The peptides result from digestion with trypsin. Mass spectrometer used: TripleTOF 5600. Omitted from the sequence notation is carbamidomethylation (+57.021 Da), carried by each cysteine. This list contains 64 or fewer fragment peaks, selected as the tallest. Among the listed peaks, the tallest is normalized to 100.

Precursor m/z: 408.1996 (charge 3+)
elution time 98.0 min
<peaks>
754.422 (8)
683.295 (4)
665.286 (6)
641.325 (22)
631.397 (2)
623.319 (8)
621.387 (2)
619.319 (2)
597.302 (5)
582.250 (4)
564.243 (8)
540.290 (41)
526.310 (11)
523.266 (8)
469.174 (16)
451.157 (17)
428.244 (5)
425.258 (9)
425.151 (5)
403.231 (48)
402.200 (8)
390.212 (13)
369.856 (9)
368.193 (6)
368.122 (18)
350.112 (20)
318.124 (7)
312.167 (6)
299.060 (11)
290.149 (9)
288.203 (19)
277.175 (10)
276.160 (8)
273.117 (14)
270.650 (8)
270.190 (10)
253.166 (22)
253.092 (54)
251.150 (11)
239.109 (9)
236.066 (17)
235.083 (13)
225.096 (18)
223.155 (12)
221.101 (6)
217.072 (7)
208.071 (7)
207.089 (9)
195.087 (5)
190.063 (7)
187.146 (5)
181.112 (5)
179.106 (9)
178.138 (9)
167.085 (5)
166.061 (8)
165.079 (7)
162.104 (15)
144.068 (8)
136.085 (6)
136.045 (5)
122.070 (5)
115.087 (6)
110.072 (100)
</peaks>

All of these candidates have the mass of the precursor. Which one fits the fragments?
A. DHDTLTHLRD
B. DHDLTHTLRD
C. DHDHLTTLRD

Option: A; peptide: DHDTLTHLRD. Count the b and y ions that match: 13 for A, 7 for B and 5 for C.

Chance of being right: 0.99
What each peak is: imm. H at 110.072; HL-CO internal at 223.155; a2 at 225.096; b4^2 at 235.083; HL internal at 251.150; b2 at 253.092; y4^2 at 270.650; y2-NH3 at 273.117; y2 at 290.149; y5-H2O^2 at 312.167; b3-H2O at 350.112; b3 at 368.122; y9^3 at 369.856; p-H2O^3 at 402.200; y3 at 403.231; y7^2 at 428.244; b4-H2O at 451.157; b4 at 469.174; y4-NH3 at 523.266; y4 at 540.290; b5-H2O at 564.243; b5 at 582.250; y5-H2O at 623.319; y5 at 641.325; b6-H2O at 665.286; b6 at 683.295; y6 at 754.422